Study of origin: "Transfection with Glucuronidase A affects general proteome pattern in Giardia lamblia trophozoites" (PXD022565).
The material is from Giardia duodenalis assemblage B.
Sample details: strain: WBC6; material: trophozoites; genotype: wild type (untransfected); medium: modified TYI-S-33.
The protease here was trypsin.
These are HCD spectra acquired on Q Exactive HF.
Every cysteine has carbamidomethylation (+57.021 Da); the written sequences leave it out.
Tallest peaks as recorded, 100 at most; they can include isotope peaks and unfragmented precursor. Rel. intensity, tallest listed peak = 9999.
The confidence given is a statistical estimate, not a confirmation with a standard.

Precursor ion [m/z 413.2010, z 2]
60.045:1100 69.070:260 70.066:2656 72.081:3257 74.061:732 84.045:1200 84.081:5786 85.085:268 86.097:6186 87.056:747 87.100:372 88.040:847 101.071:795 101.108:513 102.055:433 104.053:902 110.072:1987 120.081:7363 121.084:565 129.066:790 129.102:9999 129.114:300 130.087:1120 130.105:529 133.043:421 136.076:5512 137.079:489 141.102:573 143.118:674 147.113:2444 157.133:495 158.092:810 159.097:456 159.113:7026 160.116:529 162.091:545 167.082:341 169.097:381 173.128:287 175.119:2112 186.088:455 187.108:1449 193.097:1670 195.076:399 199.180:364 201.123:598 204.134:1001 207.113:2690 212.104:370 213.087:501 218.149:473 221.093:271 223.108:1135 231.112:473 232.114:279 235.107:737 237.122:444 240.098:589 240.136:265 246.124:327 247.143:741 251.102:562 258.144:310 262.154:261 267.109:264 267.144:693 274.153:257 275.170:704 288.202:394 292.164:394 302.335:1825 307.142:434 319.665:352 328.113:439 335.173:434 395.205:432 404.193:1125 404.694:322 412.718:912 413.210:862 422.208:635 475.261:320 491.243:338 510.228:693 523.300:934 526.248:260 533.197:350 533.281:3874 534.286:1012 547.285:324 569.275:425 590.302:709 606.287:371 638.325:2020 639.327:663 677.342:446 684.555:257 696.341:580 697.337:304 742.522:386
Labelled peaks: 147.113 y1 +K, 204.134 y2 +G, 335.173 y3 +M, 422.208 y4 +S, 569.275 y5 +F, 404.193 b3 +QQF, 129.102 y1-18, 130.087 y1-17, 187.108 y2-17, 240.098 b2-17, 101.071 a1, 60.045 imm S, 84.045 imm Q-17, 84.081 imm K-17, 101.108 imm K, 104.053 imm M, 120.081 imm F, 85.085 imm K-17 13C, 121.084 imm F 13C, 130.105 y1-18 13C
First choice: QQFSMGK
Confidence: almost certain, 99%
Modified residues: none
Elemental formula: C35H56N10O11S
Theoretical neutral mass: 824.3851 Da
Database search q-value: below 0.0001